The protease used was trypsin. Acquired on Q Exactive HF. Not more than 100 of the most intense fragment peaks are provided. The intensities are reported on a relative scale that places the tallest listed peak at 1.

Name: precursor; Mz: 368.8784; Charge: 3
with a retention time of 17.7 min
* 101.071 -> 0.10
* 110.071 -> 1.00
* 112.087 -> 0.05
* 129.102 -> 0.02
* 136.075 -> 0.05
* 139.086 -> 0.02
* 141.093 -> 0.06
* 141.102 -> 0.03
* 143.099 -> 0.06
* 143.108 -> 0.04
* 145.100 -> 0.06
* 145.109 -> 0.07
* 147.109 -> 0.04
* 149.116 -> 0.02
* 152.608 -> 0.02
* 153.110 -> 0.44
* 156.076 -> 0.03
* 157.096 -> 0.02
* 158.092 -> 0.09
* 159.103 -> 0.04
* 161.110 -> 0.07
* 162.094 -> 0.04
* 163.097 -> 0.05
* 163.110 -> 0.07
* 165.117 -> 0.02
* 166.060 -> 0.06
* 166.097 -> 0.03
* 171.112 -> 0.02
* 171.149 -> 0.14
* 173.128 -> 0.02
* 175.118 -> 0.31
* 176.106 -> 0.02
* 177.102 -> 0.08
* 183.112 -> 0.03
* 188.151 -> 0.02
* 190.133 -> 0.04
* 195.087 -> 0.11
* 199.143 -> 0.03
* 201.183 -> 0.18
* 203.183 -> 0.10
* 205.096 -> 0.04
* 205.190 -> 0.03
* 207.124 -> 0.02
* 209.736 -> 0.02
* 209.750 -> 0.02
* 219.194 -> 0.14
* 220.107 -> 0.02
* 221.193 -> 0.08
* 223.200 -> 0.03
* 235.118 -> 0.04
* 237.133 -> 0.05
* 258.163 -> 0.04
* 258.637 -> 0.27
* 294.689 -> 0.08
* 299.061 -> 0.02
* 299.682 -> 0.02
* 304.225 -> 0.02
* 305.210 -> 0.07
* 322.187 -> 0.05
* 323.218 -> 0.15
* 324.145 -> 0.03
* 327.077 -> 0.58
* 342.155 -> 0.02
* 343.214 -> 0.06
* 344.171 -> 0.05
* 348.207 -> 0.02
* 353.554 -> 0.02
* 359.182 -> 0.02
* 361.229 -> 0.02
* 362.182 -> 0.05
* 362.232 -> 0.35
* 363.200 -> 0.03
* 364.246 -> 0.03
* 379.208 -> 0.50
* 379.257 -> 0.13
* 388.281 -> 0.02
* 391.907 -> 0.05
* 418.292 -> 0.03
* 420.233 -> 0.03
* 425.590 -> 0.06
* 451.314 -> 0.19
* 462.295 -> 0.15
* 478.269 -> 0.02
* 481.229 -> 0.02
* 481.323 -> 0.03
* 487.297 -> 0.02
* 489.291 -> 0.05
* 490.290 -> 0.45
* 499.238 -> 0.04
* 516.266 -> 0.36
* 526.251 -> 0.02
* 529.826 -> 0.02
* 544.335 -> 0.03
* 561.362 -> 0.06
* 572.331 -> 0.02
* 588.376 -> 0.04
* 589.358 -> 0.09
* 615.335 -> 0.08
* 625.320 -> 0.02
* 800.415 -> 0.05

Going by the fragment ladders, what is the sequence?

The neutral mass is 1103.613 Da for the 3+ precursor at m/z 368.8784.

Here is the y series, read from the C-terminus and starting from water plus a proton (19.018):
y1 175.118: +156.100 = R
y2 322.187: +147.069 = F
y3 379.208: +57.021 = G
y4 516.266: +137.058 = H
y5 615.335: +99.069 = V
Gap between the last y ion and the whole peptide (MH+): 489.29 = a mass that would fit A + N, or G + Q, after taking off the terminal +304.21

b ladder as read from the N-terminus, with a proton (1.007) as the base:
b1 362.232: +361.225 = G with the terminal +304.21
b2 490.290: +128.058 = Q
b3 589.358: +99.068 = V

[iTRAQ8plex]-GQVHGFR matches; calculated mass 1103.614 Da.

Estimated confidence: 99%
Fragment annotation: 175.118 y1, 322.187 y2, 379.208 y3, 516.266 y4, 258.637 y4++, 615.335 y5, 362.232 b1, 490.290 b2, 589.358 b3, 158.092 y1-NH3, 362.182 y3-NH3, 499.238 y4-NH3, 572.331 b3-NH3, 462.295 a2, 561.362 a3, 363.200 p-NH3+++, 177.102 internal GF-CO, 195.087 internal HG, 205.096 internal GF, 237.133 internal VH, 342.155 internal HGF, 101.071 immonium Q, 110.071 immonium H, 112.087 immonium R-NH3, 305.210 cleaved tag